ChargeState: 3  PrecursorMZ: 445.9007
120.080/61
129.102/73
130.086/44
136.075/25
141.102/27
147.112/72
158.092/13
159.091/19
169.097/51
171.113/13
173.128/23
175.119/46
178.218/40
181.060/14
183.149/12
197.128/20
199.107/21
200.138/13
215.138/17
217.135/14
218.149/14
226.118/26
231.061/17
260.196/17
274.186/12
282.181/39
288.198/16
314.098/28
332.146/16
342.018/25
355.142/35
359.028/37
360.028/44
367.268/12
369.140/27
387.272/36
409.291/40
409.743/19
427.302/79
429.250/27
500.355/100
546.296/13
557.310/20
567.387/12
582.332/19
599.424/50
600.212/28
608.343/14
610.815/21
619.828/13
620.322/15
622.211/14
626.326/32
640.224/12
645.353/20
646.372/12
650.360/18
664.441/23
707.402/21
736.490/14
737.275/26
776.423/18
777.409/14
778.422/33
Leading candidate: PEEEDHVLVLR
Assignment confidence: very high, 99%
Modified residues: none
Calculated monoisotopic mass: 1334.6830 Da
Source protein: Protein disulfide-isomerase (P4HB, P07237)
Location: 20-30
Organism: Homo sapiens
Neutral mass: 1334.680 Da
Peptide ends: one end was not made by the enzyme
Order not shown by the fragments: E2-D5, V9-L10
Explained peaks: 158.092 (y1-NH3); 175.119 (y1); 199.107 (a2); 369.140 (b6++); 387.272 (y3); 500.355 (y4); 546.296 (y9-H2O++); 599.424 (y5); 600.212 (b5); 610.815 (y10-H2O++); 619.828 (y10++); 736.490 (y6); 737.275 (b6)

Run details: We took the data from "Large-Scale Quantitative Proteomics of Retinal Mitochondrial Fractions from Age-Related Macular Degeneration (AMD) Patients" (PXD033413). The biological material was derived from Homo sapiens. Cleaved with trypsin. What were the spectra measured on? Orbitrap Fusion Lumos.